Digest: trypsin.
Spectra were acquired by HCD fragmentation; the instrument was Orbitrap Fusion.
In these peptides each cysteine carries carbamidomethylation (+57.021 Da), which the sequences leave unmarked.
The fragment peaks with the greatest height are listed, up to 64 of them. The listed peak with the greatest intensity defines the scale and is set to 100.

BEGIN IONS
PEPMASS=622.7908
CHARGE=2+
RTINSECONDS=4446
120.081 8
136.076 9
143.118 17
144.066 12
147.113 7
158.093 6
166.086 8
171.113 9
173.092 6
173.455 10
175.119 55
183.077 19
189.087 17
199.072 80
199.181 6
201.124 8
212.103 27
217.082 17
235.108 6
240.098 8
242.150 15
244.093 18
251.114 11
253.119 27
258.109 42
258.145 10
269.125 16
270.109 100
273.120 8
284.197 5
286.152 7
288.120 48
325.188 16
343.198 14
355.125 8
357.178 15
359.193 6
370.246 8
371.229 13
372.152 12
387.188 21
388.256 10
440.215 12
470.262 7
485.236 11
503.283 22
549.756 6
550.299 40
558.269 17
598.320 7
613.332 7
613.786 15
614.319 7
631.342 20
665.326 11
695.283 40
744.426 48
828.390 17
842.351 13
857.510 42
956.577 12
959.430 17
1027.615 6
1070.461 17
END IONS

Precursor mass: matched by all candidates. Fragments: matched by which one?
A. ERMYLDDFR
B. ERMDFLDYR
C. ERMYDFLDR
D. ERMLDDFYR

(C)

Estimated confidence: 0.99
Peak identities: 175.119 y1 | 550.299 y4 | 695.283 b5 | 959.430 y7 | 1070.461 b8 | 558.269 y8++ | 828.390 y6 | 269.125 b2-NH3 | 613.786 parent-H2O++ | 842.351 b6 | 665.326 y5 | 136.076 immonium Y | 120.081 immonium F | 273.120 y2-NH3 | 286.152 b2 | 549.756 y8-NH3++ | 158.093 y1-NH3